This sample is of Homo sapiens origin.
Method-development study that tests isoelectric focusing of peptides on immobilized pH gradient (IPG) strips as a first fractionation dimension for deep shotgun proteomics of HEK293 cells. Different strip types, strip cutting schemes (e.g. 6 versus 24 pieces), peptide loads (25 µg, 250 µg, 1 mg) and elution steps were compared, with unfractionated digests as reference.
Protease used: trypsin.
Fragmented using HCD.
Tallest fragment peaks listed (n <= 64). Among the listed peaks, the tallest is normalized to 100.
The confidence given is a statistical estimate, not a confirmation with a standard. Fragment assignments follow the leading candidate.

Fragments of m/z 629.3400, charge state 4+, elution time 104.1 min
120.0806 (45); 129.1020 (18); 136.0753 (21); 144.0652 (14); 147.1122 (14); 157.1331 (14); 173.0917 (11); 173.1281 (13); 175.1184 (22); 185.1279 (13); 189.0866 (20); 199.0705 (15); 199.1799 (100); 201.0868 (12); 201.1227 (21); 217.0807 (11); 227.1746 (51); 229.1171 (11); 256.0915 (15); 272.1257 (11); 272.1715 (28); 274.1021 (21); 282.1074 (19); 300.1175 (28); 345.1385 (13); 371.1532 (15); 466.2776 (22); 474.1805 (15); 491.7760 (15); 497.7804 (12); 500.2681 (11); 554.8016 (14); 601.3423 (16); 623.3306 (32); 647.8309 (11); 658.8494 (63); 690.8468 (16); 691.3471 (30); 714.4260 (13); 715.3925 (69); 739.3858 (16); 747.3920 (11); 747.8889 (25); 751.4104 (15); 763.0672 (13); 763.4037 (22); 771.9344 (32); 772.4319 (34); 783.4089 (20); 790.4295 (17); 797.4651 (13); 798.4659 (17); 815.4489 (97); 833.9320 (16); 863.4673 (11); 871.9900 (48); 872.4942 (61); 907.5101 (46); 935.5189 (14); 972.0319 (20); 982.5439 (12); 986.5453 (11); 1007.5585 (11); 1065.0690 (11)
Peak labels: 175.12 (y1 +R), 272.17 (y2 +P), 466.28 (y4 +PP), 497.78 (y9²⁺), 554.80 (y10²⁺ +N), 623.33 (y11²⁺ +H), 658.85 (y12²⁺ +A), 715.39 (y13²⁺ +L), 771.93 (y14²⁺ +L), 815.45 (y15²⁺ +S), 871.99 (y16²⁺ +L), 907.51 (y17²⁺ +A), 972.03 (y18²⁺ +E), 1007.56 (y19²⁺ +A), 1065.07 (y20²⁺ +D), 739.39 (y21³⁺ +S), 763.07 (y22³⁺ +A), 227.17 (b2 +LL), 500.27 (b5 +ASD), 199.18 (a2), 157.13 (int. LA-CO), 173.09 (int. AE-CO), 173.13 (int. LS-CO), 185.13 (int. LA), 201.09 (int. AE), 201.12 (int. LS), 256.09 (int. ASD-H2O), 272.13 (int. AEA), 274.10 (int. ASD), 345.14 (int. ASDA), 120.08 (imm(F)), 763.40 (y22³⁺ iso1), 772.43 (y14²⁺ iso1), 872.49 (y16²⁺ iso1)
Putative peptide: LLASDAEALSLLAHNPFAGRPPPR picked at isotope +1 90%
Formula: C113H181N33O32
Monoisotopic mass: 2512.3550 Da
Share of listed intensity explained: 68%
Cleavages seen: 17 of 23
Protein match: Lipase maturation factor 1 (LMF1, Q96S06)
Observed mass: 2513.331 Da (M+1 peak)
Order not shown by the fragments: P16-R20